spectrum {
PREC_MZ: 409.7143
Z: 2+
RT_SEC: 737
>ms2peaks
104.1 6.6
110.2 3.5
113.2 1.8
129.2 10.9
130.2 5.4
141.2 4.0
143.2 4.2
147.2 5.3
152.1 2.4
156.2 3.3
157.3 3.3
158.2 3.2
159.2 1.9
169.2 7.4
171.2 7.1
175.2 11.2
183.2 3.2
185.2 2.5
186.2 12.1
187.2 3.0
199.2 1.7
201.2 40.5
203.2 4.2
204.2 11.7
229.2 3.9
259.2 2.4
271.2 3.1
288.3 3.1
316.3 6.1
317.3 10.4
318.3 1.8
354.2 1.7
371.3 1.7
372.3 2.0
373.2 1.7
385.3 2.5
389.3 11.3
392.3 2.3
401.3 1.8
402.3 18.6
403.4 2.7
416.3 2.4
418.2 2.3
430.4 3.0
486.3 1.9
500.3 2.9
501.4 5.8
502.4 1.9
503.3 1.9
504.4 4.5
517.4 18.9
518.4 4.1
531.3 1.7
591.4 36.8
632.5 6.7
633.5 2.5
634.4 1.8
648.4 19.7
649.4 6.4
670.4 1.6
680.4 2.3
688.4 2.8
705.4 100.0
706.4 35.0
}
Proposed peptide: IGMDNIR - 99%
Molecular formula: C33H59N11O11S
Calculated mass: 817.4116 Da
Precursor error: +3.0 ppm
Species: Nitrosopumilus maritimus
Measured neutral mass: 817.414 Da
Matched peaks: 705.4: y6+; 706.4: y6+ isotope; 648.4: y5+; 517.4: y4+; 402.3: y3+; 389.3: a4+; 175.2: y1+; 171.2: b2+; 104.1: imm(M); 649.4: y5+ isotope; 143.2: a2+; 518.4: y4+ isotope; 157.3: y1-H2O+; 288.3: y2+; 271.2: y2-NH3+; 500.3: y4-NH3+; 688.4: y6-NH3+; 403.4: y3+ isotope; 385.3: y3-NH3+; 259.2: y4++; 531.3: b5+

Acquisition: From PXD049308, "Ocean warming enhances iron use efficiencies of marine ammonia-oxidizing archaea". The specimen is from Nitrosopumilus maritimus SCM1. Sample conditions: strain: SCM1; material: whole cells; medium: trace metal clean medium with 1 mM ammonia. Cleaved with trypsin. The instrument was Orbitrap Fusion. Fragment tolerance: 0.5 m/z.